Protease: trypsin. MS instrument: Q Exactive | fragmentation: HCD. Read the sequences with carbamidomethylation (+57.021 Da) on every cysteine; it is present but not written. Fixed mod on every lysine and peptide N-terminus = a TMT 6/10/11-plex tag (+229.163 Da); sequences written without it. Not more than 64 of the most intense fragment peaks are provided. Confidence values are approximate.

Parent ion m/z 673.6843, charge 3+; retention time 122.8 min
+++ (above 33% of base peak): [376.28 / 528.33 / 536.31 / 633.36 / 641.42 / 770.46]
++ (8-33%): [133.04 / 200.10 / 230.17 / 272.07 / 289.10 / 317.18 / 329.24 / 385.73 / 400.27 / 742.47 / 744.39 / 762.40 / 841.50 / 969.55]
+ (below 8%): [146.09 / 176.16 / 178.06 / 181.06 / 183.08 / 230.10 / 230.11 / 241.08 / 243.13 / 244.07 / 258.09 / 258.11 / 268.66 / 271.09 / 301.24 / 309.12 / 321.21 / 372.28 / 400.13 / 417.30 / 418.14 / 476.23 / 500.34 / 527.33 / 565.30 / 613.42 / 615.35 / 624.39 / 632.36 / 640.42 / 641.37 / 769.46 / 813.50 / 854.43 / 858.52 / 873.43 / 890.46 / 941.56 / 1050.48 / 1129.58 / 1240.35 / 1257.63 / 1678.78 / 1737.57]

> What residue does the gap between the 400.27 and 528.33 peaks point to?
gap=128.06; residue=glutamine (Q); residue mass=128.06

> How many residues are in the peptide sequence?
Its length is 13 residues.

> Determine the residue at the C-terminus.
K = lysine.

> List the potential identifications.
VAQLEAQCQEPCK
Estimated probability: 99%

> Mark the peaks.
immonium C(cam) 133.04; int AQ 200.10; int PC-CO 230.10; int QE-CO 230.11; cleaved tag 230.17; int LE 243.13; int PC 258.09; int QE 258.11; y2++ 268.66; int QC 289.10; a1 301.24; y3++ 317.18; b1 329.24; a2 372.28; y1 376.28; int CQE-H2O 400.13; b2 400.27; int CQE 418.14; a3 500.34; b3 528.33; y2 536.31; a4 613.42; y3-H2O 615.35; b4-NH3 624.39; y3 633.36; b4 641.42; a5 742.47; y4-H2O 744.39; y4 762.40; b5 770.46; a6 813.50; b6 841.50; y5-NH3 873.43; y5 890.46; a7 941.56; b7 969.55; y6 1050.48; b8 1129.58

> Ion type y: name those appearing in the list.
y1, y2, y3, y4, y5 and y6.

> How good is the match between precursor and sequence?
Error -1.0 ppm vs. calculated m/z 673.6850.

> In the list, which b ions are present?
b1, b2, b3, b4, b5, b6, b7 and b8.

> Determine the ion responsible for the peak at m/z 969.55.
Identity of m/z 969.55: b7 - the first 7 residues (VAQLEAQ), charge 1+.